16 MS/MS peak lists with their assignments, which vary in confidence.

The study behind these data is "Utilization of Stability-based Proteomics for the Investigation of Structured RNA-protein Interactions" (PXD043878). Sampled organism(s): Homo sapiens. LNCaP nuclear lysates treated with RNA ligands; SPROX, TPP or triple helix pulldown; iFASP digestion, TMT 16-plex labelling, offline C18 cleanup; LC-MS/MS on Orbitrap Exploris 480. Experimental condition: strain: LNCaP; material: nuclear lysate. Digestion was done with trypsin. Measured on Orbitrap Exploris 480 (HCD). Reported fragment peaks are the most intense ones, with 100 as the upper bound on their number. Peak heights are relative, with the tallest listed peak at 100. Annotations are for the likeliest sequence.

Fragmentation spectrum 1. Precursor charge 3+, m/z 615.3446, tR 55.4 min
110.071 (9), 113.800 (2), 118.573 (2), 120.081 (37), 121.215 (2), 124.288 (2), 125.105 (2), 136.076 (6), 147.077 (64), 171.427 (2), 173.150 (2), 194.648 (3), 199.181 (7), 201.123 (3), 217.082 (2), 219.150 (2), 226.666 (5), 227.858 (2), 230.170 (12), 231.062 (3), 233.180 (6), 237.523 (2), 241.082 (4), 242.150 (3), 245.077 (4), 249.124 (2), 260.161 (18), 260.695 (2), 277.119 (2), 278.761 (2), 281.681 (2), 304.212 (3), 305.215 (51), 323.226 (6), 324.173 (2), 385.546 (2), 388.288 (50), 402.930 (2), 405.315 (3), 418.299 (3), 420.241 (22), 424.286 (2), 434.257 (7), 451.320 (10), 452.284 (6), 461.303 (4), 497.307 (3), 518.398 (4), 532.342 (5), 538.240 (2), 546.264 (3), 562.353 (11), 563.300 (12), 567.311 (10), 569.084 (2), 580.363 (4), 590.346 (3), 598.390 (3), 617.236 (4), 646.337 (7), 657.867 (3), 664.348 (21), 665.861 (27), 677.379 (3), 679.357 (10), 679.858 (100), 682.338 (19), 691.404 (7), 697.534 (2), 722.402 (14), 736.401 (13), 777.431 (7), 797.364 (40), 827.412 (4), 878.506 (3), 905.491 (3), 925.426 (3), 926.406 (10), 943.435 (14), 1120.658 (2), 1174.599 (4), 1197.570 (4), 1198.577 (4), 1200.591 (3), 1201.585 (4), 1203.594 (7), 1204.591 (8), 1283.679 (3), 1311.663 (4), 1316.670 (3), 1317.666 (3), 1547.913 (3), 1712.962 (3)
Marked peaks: y1 147.077 | y2 260.161 | b1 420.241 | b2 567.311 | b3 682.338 | b4 797.364 | b5 926.406 | b6^2+ 679.858 | b7^2+ 736.401 | y2-H2O 242.150 | int. DE-CO 217.082 | int. DD 231.062 | int. DE 245.077 | int. EK[+304.2071] 562.353 | int. DEK[+304.2071] 677.379 | imm(F) 120.081 | intact tag 305.215
Ranked matches:
#1 [+304.2071]-DFDDEK[+304.2071]ILIQ (confidence 0.99)

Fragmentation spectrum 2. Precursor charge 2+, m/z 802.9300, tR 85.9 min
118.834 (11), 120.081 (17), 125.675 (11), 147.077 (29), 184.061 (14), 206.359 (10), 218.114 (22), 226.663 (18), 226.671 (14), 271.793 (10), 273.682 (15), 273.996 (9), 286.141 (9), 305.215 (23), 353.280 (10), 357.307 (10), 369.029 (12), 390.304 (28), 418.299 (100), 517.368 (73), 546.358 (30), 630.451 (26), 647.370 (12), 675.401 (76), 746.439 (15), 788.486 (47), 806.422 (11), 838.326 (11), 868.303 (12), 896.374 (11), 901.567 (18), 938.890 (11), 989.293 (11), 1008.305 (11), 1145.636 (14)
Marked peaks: y1 147.077 | y2 218.114 | b1 418.299 | b2 546.358 | b3 675.401 | b4 788.486 | b5 901.567 | b7 1145.636 | a1 390.304 | intact tag 305.215
Ranked matches:
#1 [+304.2071]-IQEIIEDLEAQ (confidence 0.99)

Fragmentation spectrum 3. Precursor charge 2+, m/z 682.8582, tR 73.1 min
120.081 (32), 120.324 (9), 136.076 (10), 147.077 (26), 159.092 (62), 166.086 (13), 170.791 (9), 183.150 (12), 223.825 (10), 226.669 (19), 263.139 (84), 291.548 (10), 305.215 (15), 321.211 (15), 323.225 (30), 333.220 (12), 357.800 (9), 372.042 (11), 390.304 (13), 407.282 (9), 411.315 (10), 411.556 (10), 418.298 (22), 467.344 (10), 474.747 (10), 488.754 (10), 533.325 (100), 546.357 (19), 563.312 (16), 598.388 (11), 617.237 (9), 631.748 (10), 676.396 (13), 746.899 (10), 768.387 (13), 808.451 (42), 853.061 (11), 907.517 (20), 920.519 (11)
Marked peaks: y1 166.086 | y2 263.139 | b1 418.298 | b2 533.325 | a1 390.304 | imm(F) 120.081 | imm(W) 159.092 | intact tag 305.215
Ranked matches:
#1 [+304.2071]-IDPQTGWPF (confidence 0.95)

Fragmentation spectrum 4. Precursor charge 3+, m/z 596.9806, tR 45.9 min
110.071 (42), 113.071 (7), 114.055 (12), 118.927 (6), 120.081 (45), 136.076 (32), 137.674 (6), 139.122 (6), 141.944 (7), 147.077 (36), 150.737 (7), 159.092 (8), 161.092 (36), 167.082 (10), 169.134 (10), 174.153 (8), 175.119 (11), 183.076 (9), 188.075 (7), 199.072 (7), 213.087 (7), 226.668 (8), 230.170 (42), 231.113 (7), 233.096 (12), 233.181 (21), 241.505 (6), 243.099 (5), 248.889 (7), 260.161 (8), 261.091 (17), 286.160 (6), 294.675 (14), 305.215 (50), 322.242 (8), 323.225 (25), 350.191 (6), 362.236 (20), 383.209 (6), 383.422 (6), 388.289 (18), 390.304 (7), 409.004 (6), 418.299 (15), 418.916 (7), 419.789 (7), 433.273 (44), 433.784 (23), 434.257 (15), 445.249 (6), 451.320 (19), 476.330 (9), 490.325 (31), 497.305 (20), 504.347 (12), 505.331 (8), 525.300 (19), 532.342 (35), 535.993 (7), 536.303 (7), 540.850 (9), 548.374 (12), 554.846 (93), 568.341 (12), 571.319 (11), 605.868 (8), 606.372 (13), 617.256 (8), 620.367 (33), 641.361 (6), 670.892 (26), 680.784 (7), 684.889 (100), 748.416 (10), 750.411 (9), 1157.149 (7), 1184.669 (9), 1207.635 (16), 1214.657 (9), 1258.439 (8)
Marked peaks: y2 161.092 | b1 434.257 | b2^2+ 433.784 | b3^2+ 490.325 | b4^2+ 554.846 | b5^2+ 620.367 | b6^2+ 684.889 | b7^2+ 750.411 | intact tag 305.215
Ranked matches:
#1 [+304.2071]-EK[+304.2071]LEMEMEAA (confidence 0.99)

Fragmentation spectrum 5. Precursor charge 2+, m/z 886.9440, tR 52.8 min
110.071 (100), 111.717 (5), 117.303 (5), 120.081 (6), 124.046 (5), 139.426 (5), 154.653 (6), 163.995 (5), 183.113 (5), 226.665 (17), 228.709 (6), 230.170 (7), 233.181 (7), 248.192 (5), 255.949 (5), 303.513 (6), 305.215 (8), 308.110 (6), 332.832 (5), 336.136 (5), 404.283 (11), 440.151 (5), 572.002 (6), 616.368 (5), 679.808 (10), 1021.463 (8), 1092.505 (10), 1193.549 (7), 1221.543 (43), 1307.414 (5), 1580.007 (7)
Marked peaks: b1 404.283 | b6 1021.463 | b7 1092.505 | b8 1221.543 | b9^2+ 679.808 | a8 1193.549 | imm(H) 110.071 | intact tag 305.215
Ranked matches:
#1 [+304.2071]-VEEEDDAEHVLAL (confidence 0.50)

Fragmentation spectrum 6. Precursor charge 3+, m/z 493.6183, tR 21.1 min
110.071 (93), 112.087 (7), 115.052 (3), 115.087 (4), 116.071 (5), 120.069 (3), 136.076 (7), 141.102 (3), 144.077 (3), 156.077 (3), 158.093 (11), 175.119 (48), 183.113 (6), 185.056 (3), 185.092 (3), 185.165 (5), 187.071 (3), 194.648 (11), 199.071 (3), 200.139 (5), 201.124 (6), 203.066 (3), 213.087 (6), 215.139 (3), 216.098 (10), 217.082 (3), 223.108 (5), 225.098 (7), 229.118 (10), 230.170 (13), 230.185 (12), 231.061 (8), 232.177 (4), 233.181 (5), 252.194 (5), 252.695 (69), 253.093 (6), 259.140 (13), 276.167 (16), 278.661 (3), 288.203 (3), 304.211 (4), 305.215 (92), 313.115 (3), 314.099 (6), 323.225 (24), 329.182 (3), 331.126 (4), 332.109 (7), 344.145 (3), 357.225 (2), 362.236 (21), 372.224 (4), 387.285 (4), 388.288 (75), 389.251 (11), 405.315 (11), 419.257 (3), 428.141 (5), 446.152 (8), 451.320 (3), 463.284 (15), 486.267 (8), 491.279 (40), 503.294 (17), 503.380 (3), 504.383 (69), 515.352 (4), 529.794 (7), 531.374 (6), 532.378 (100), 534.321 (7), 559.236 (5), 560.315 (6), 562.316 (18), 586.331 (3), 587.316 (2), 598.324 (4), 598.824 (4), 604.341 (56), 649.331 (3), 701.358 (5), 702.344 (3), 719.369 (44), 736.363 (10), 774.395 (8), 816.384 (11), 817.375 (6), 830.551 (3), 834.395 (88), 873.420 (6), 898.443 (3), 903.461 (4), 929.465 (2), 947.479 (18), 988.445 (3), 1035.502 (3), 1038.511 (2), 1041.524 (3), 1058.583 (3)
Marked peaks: y1 175.119 | y2 276.167 | y3 389.251 | y4 503.294 | y5 604.341 | y6 719.369 | y7 834.395 | y8 947.479 | b2 532.378 | y1-NH3 158.093 | y2-NH3 259.140 | y3-NH3 372.224 | y4-NH3 486.267 | y5-H2O 586.331 | y5-NH3 587.316 | y6-H2O 701.358 | y6-NH3 702.344 | y7-H2O 816.384 | y7-NH3 817.375 | y8-H2O 929.465 | b2-NH3 515.352 | a1 405.315 | a2 504.383 | int. DT-H2O 199.071 | int. ID-CO 201.124 | int. DD-CO 203.066 | int. IT 215.139 | int. TN 216.098 | int. DT 217.082 | int. ID 229.118 | int. DD 231.061 | int. DTN-H2O 313.115 | int. DDT-H2O 314.099 | int. TNI 329.182 | int. DTN 331.126 | int. DDT 332.109 | int. IDD 344.145 | int. DDTN 446.152 | imm(R-NH3) 112.087 | intact tag 305.215
Ranked matches:
#1 K[+304.2071]VIDDTNITR (confidence 0.55)
#2 [+304.2071]-KVIDDTNITR (confidence 0.45)
Positional isomers that this scan does not fully resolve.

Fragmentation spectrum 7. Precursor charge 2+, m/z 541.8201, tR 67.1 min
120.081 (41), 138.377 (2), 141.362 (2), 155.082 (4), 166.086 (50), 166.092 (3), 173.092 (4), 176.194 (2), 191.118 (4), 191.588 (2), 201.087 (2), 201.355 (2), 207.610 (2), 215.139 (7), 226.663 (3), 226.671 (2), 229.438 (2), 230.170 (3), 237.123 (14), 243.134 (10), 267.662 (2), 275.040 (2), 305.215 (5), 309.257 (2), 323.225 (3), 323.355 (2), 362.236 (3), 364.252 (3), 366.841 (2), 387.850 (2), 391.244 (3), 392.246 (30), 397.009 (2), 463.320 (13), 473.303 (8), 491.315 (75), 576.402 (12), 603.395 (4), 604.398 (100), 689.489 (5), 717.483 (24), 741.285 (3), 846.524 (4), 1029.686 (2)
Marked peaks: y1 166.086 | y2 237.123 | b1 392.246 | b2 491.315 | b3 604.398 | b4 717.483 | b5 846.524 | b2-H2O 473.303 | a1 364.252 | a2 463.320 | a3 576.402 | a4 689.489 | int. EA-CO 173.092 | int. EA 201.087 | int. LE-CO 215.139 | int. LE 243.134 | imm(F) 120.081 | intact tag 305.215
Ranked matches:
#1 [+304.2071]-SVILEAF (confidence 0.98)

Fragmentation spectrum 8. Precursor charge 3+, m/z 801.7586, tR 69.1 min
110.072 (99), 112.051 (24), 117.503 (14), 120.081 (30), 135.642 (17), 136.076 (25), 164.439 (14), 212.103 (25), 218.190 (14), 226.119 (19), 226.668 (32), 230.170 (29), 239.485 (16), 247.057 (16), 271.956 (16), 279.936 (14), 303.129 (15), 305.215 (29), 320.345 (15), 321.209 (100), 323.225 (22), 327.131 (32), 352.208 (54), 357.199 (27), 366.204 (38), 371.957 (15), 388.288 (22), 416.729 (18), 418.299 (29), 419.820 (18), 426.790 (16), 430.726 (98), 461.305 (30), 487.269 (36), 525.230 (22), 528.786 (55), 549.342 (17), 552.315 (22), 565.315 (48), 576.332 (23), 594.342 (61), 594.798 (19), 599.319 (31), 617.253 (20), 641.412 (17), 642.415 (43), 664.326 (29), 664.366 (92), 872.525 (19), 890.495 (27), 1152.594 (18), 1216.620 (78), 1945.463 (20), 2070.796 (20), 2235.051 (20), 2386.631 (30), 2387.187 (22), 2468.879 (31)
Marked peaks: y6 664.326 | y8 890.495 | y11 1216.620 | b3 594.342 | b4^2+ 366.204 | b5^2+ 430.726 | b6^2+ 487.269 | b3-H2O 576.332 | b4-H2O^2+ 357.199 | b7-H2O^2+ 528.786 | int. PND 327.131 | imm(H) 110.072 | intact tag 305.215
Ranked matches:
#1 [+304.2071]-TTSHELTIPNDLIGC[+45.9877]IIGR (confidence 0.90)

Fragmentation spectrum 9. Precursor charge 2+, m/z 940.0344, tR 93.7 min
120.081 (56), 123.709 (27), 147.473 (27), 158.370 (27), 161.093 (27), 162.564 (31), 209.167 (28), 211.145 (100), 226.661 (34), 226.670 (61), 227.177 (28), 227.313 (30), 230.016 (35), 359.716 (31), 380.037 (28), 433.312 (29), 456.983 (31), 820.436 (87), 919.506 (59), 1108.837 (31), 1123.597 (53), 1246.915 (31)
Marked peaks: b5 820.436 | b6 919.506 | b8 1123.597 | imm(F) 120.081
Ranked matches:
#1 [+304.2071]-LTGEDVFGITVPLIT (confidence 0.60)

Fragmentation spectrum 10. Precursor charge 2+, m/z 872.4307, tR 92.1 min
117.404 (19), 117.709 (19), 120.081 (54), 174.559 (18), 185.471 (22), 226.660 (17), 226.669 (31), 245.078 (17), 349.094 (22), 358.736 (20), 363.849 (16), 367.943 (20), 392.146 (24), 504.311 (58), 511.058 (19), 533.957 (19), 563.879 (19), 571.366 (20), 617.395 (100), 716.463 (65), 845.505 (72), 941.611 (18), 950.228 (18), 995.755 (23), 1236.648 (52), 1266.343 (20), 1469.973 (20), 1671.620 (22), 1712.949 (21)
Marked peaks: b2 504.311 | b3 617.395 | b4 716.463 | b5 845.505 | b8 1236.648 | int. ED 245.078 | int. FED 392.146 | imm(F) 120.081
Ranked matches:
#1 [+304.2071]-QALVEFEDVLGAC[+45.9877] (confidence 0.80)

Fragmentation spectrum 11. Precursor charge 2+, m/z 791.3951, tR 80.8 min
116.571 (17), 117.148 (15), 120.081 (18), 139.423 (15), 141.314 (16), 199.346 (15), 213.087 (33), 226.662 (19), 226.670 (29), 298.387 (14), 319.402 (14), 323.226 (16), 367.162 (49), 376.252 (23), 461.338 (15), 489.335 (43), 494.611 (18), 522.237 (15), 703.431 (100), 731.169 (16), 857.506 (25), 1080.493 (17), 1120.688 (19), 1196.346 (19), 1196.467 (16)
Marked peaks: b1 376.252 | b2 489.335 | b4 703.431 | b6 857.506 | a2 461.338 | int. DPGP 367.162 | imm(F) 120.081
Ranked matches:
#1 [+304.2071]-ALVDPGPDFVVC[+45.9877] (confidence 0.55)

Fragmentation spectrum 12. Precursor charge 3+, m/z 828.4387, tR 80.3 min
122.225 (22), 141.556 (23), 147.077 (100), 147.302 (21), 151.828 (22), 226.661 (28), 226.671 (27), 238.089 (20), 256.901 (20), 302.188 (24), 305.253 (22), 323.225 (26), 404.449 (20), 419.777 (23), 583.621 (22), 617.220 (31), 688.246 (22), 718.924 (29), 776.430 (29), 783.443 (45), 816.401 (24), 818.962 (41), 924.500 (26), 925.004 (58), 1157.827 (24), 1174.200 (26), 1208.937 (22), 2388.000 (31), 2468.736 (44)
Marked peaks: y1 147.077 | b4 776.430 | b7^2+ 718.924 | b8^2+ 783.443 | b9^2+ 818.962 | b11^2+ 925.004
Ranked matches:
#1 [+304.2071]-GLDWVK[+304.2071]EEAPDILC[+45.9877]LQ (confidence 0.90)

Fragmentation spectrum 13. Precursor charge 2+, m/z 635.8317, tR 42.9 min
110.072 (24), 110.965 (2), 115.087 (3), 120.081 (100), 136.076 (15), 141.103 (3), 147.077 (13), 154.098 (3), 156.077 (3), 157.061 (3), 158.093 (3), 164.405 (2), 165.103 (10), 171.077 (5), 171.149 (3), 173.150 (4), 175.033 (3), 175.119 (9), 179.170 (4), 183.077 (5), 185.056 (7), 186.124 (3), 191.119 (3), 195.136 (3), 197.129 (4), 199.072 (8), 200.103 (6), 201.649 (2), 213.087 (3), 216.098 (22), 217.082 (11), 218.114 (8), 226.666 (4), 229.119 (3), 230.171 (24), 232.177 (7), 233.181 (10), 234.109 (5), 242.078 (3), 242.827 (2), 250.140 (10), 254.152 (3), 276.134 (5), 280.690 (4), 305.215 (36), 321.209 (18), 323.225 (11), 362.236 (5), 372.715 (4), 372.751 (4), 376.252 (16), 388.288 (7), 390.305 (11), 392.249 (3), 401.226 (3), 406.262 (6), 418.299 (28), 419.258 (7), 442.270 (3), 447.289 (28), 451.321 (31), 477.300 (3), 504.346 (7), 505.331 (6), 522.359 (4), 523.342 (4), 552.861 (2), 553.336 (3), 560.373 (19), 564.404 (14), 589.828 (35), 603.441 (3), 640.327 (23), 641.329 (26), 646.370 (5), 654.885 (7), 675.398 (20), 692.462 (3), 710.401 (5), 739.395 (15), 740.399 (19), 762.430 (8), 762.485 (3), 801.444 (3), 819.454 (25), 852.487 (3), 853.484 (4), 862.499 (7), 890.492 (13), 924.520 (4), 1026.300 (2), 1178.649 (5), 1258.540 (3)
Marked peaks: y2 234.109 | b1 376.252 | b2 447.289 | b3 560.373 | b4 675.398 | b5 762.430 | b6 819.454 | b7 890.492 | y2-H2O 216.098 | y2-NH3 217.082 | b6-H2O 801.444 | a7 862.499 | int. GAF 276.134 | imm(F) 120.081 | intact tag 305.215
Ranked matches:
#1 [+304.2071]-AALDSGAFQS (confidence 0.99)

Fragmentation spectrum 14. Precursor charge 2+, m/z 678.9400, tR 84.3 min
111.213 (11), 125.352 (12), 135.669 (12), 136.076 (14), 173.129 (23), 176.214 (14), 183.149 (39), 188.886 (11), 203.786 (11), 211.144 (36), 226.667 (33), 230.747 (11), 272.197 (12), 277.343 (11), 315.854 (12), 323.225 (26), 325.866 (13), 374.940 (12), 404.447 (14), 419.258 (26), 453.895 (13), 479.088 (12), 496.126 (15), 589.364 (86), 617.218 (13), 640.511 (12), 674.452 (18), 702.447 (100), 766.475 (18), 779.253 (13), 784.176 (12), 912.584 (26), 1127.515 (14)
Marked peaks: b1 419.258 | b3 589.364 | b4 702.447 | b6 912.584 | a4 674.452
Ranked matches:
#1 [+304.2071]-NLGIPIITVL (confidence 0.45)

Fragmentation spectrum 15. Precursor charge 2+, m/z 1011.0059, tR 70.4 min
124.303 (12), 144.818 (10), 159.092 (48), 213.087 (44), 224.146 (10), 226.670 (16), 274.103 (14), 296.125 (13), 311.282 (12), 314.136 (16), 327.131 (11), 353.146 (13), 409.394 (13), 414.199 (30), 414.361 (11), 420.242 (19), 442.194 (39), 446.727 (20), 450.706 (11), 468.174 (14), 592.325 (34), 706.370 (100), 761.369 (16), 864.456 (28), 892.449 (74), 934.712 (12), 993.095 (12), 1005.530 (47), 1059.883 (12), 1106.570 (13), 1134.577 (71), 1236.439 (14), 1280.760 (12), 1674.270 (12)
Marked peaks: b1 420.242 | b3 592.325 | b4 706.370 | b5 892.449 | b6 1005.530 | b7 1134.577 | a5 864.456 | int. PD 213.087 | int. DTG 274.103 | int. PDT-H2O 296.125 | int. PDT 314.136 | int. NPD 327.131 | int. PDTGA 442.194 | imm(W) 159.092
Ranked matches:
#1 [+304.2071]-DTANWLEINPDTGAIS (confidence 0.85)

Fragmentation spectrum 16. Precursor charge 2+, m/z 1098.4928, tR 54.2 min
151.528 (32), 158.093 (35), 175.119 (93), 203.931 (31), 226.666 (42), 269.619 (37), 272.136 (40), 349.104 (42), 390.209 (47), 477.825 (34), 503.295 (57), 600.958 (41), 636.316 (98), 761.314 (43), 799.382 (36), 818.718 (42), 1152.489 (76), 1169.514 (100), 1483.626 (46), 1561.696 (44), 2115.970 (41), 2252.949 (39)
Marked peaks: y1 175.119 | y4 503.295 | y9 1169.514 | b3 636.316 | b4 799.382 | y1-NH3 158.093 | y2-NH3 272.136 | y9-NH3 1152.489
Ranked matches:
#1 [+304.2071]-TDDYLDQPC[+45.9877]YETINR (confidence 0.90)